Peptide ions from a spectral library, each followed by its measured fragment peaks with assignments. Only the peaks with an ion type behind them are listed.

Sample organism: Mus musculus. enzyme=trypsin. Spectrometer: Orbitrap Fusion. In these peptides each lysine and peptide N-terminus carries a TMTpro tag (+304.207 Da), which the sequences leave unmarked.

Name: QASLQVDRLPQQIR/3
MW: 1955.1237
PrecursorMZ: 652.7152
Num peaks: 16
158.093 26 y1-NH3
175.119 100 y1
354.178 34 internal PQQ
455.785 80 y7^2+
573.332 39 b3-H2O
591.345 71 b3
601.846 61 b8^2+
641.375 75 y5
754.459 66 y6
762.436 40 y13^2+
770.947 54 b11^2+
1008.562 49 y8-NH3
1107.629 61 y9-NH3
1235.690 40 y10-NH3
1348.776 30 y11-NH3
1506.840 47 y13-NH3
Confidence: almost certain

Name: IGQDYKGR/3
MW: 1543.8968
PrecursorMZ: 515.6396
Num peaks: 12
136.076 29 immonium Y
158.093 20 y1-NH3
175.119 51 y1
232.141 26 y2
305.215 51 intact tag
414.258 77 y4^2+
418.300 61 b1
564.312 24 y7^2+
718.408 100 b4
827.510 24 y4
881.471 26 b5
1127.618 39 y7
Confidence: almost certain